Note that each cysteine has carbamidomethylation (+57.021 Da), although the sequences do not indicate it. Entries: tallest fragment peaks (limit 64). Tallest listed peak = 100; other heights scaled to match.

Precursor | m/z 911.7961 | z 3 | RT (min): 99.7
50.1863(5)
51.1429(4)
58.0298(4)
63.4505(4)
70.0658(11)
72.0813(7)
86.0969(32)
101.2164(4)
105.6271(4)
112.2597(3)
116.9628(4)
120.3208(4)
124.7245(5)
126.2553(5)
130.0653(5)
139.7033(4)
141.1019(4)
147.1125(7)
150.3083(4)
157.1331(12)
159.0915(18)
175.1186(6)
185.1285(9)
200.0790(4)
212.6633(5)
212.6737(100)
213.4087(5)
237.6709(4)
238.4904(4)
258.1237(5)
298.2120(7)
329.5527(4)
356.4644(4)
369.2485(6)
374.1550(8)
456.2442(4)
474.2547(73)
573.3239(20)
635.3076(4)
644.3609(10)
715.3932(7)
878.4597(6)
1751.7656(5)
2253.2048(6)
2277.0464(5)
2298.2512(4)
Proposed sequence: AIIAPHAGYSYSGPAAAWAYAAVPTEK
Match confidence: very likely
Modified residues: none
Precursor mass error: +2.4 ppm
Share of listed intensity explained: 50%
Backbone bonds with an ion: 9 of 26
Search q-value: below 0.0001
Source protein: Protein MEMO1 (CNAG_02444, J9VUM6)
Residues: 49-75
Organism: Cryptococcus neoformans
Measured neutral mass: 2732.366 Da
Residues the ladder does not order: A1-I2, P5-A19, P24-E26
Fragment matches: 70.0658 is Imm-P | 72.0813 is Imm-V | 86.0969 is Imm-L/I | 147.1125 is y1 | 157.1331 is a2 | 159.0915 is Imm-W | 185.1285 is b2 | 258.1237 is int. AW | 298.2120 is b3 | 369.2485 is b4 | 456.2442 is y4-H2O | 474.2547 is y4 | 573.3239 is y5 | 644.3609 is y6 | 715.3932 is y7 | 878.4597 is y8

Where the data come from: Sample source (organism): Cryptococcus neoformans VNI. Sample details: strain: clinical isolate 2807 (VNI); material: cytoplasmic protein extract of yeast cells; medium: minimal medium. The sample was digested using trypsin. The experiment used Q Exactive HF as its mass spectrometer.